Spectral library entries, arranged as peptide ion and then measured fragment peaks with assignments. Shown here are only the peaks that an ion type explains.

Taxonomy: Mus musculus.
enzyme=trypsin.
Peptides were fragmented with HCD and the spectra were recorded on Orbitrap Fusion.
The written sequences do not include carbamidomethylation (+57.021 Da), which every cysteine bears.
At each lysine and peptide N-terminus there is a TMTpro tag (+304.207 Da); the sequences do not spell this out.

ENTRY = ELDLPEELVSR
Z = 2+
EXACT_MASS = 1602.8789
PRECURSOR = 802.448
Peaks
mz 942.5265 intens 100.0 "y8"
mz 662.3707 intens 39.3 "b3"
mz 775.4543 intens 33.0 "b4"
mz 829.4418 intens 24.8 "y7"
mz 1170.6392 intens 24.6 "y10"
mz 175.1194 intens 18.0 "y1"
mz 603.3472 intens 17.8 "y5"
mz 474.3046 intens 16.8 "y4"
mz 434.2591 intens 13.6 "b1"
mz 356.1461 intens 13.2 "int(PEE)"
mz 469.2307 intens 11.6 "int(LPEE)"
mz 1130.5898 intens 9.2 "b7"
mz 1057.5558 intens 9.0 "y9"
mz 793.4455 intens 8.9 "prec-H2O 2+"
mz 227.1029 intens 7.6 "int(PE)"
mz 1001.5454 intens 7.0 "b6"
mz 547.3434 intens 6.2 "b2"
mz 747.4585 intens 5.5 "a4"
mz 245.1253 intens 5.4 "y2-NH3"
mz 812.4146 intens 5.3 "y7-NH3"
mz 1243.6783 intens 5.2 "b8"
mz 924.5134 intens 5.1 "y8-H2O"
mz 158.0929 intens 4.9 "y1-NH3"
mz 925.4999 intens 4.1 "y8-NH3"
mz 361.2189 intens 4.0 "y3"
mz 305.2166 intens 3.8 "cleaved tag"
mz 406.2654 intens 3.7 "a1"
mz 1342.7499 intens 3.5 "b9"
mz 568.3007 intens 3.0 "int(PEELV)"
mz 1039.5524 intens 3.0 "y9-H2O"
mz 262.1518 intens 2.2 "y2"
Conf.: confident, 99%